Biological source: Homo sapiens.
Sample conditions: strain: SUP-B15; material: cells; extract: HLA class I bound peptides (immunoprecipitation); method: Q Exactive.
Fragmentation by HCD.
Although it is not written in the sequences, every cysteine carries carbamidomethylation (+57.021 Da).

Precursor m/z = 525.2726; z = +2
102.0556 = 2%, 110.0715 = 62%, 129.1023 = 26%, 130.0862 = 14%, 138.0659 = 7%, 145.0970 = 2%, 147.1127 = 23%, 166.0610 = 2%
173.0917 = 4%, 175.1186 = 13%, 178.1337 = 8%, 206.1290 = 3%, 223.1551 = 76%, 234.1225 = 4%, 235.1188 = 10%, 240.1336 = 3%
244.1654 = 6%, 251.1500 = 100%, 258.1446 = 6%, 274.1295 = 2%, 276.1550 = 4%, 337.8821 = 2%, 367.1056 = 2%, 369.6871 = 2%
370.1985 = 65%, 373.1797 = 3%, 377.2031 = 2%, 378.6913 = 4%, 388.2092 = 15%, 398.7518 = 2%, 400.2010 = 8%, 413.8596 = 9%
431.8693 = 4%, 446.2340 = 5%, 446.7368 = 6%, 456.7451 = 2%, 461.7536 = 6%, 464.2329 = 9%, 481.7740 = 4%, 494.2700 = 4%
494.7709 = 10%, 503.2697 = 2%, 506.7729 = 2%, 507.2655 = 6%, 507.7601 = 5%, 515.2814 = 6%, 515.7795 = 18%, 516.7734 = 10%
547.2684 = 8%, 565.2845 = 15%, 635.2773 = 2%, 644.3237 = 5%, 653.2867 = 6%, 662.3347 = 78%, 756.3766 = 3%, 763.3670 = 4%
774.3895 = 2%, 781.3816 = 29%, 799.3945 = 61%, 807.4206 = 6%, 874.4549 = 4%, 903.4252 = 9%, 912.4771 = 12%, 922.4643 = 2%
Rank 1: HLHPTSTEK
How sure: 99%
Modifications: none; Elemental formula: C45H72N14O15; Precursor error: +0.5 ppm; Matched intensity: 78%; Bond coverage: 8 of 8; Protein match: Phospholipid-transporting ATPase IF (ATP11B, Q9Y2G3); Location: 1096-1104; Residues the ladder does not order: none
Explained peaks:
102.0556  imm(E)
110.0715  imm(H)
129.1023  y1-H2O
130.0862  y1-NH3
147.1127  y1
223.1551  a2
235.1188  HP internal
251.1500  b2
258.1446  y2-H2O
276.1550  y2
370.1985  b3-H2O
377.2031  y3
378.6913  b7-H2O(2+)
388.2092  b3
400.2010  y7(2+)
456.7451  y8(2+)
464.2329  y4
547.2684  y5-H2O
565.2845  y5
644.3237  y6-H2O
662.3347  y6
756.3766  b7-H2O
774.3895  b7
781.3816  y7-H2O
799.3945  y7
903.4252  b8
912.4771  y8